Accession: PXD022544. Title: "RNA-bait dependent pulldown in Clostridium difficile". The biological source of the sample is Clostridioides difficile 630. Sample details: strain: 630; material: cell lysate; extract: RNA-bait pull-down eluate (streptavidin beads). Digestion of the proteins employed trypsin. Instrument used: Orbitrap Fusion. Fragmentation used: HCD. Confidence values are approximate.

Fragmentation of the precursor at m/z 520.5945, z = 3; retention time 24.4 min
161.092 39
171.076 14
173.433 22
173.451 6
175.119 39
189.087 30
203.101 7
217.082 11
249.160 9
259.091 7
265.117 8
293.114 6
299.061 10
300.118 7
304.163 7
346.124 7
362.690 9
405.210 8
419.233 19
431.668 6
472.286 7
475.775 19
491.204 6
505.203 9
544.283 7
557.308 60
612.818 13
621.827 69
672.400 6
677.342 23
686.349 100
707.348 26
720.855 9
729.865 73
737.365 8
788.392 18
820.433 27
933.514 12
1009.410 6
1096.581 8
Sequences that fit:
1. TSEEYIIYRTER | 0.99
Mods: none; Theoretical neutral mass: 1558.7627 Da; Mass error: -0.7 ppm; Cleavages seen: 10 of 11; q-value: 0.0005; Protein: Anaerobic ribonucleoside triphosphate reductase (nrdD, Q18CJ6); Observed mass: 1558.762 Da; Order not shown by the fragments: Y8-R9
Annotation:
- 161.092: a2+
- 171.076: b2-H2O+
- 175.119: y1+
- 189.087: b2+
- 217.082: int(SE)
- 259.091: int(EE)
- 265.117: int(EY-CO)
- 293.114: int(EY)
- 300.118: b3-H2O+
- 304.163: y2+
- 346.124: int(SEE)
- 362.690: y5++
- 405.210: y3+
- 419.233: y6++
- 475.775: y7++
- 544.283: y4-NH3+
- 557.308: y8++
- 612.818: y9-H2O++
- 621.827: y9++
- 677.342: y10-H2O++
- 686.349: y10++
- 707.348: y5-NH3+
- 720.855: y11-H2O++
- 729.865: y11++
- 820.433: y6-NH3+
- 933.514: y7-NH3+
- 1096.581: y8-NH3+